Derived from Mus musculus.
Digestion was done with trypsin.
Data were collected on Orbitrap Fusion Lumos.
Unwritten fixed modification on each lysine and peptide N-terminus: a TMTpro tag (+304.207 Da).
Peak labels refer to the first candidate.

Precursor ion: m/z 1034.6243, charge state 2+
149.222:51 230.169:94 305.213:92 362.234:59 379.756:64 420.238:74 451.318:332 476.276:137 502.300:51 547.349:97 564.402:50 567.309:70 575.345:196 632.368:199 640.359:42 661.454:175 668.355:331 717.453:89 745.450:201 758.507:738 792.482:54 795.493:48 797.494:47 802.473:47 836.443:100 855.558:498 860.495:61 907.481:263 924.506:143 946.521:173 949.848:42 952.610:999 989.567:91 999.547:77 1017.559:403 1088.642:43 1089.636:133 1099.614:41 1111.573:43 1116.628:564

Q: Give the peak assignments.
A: 305.213 (cleaved tag) | 362.234 (b(1)) | 451.318 (y(1)) | 476.276 (b(2)) | 502.300 (internal PPPPI) | 547.349 (a(3)) | 564.402 (y(2)) | 575.345 (b(3)) | 632.368 (b(4)) | 661.454 (y(3)) | 717.453 (a(5)) | 745.450 (b(5)) | 758.507 (y(4)) | 802.473 (b(6)) | 855.558 (y(5)) | 946.521 (b(8)) | 952.610 (y(6)) | 989.567 (a(9)) | 999.547 (b(9)-H2O) | 1017.559 (b(9)) | 1116.628 (b(10))

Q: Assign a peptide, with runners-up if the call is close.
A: GNVGIGGSAVPPPPIK, very high

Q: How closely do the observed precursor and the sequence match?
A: Theoretical m/z 1034.6242; mass error +0.1 ppm.

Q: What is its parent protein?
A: YTH domain-containing family protein 3 (Ythdf3, Q8BYK6), residues 256 to 271.